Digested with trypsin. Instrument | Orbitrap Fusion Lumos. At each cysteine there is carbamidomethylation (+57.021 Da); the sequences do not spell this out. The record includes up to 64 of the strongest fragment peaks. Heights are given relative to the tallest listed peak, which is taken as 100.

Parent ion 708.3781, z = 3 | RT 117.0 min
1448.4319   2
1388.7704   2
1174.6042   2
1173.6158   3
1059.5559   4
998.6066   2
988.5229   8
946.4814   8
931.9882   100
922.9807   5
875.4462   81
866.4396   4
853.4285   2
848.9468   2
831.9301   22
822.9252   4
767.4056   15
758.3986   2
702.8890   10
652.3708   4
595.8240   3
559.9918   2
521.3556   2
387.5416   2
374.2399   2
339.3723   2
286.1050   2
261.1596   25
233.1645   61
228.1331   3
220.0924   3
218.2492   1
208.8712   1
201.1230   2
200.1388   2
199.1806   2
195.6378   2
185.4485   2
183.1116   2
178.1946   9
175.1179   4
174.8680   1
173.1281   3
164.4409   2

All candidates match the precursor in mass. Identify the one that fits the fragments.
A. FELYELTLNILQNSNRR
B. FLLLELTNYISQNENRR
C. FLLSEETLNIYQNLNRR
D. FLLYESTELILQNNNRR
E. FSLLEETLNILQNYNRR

C, sequence FLLSEETLNIYQNLNRR.

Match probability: 0.99
Annotation:
175.1179: y1
595.8240: y9^2+
652.3708: y10^2+
702.8890: y11^2+
767.4056: y12^2+
831.9301: y13^2+
875.4462: y14^2+
931.9882: y15^2+
988.5229: y16^2+
261.1596: b2
374.2399: b3
946.4814: y7-NH3
1059.5559: y8-NH3
1173.6158: y9-NH3
758.3986: y12-H2O^2+
822.9252: y13-H2O^2+
866.4396: y14-H2O^2+
922.9807: y15-H2O^2+
233.1645: a2
173.1281: internal LS-CO
183.1116: internal LS-H2O
200.1388: internal LN-CO
201.1230: internal LS
228.1331: internal LN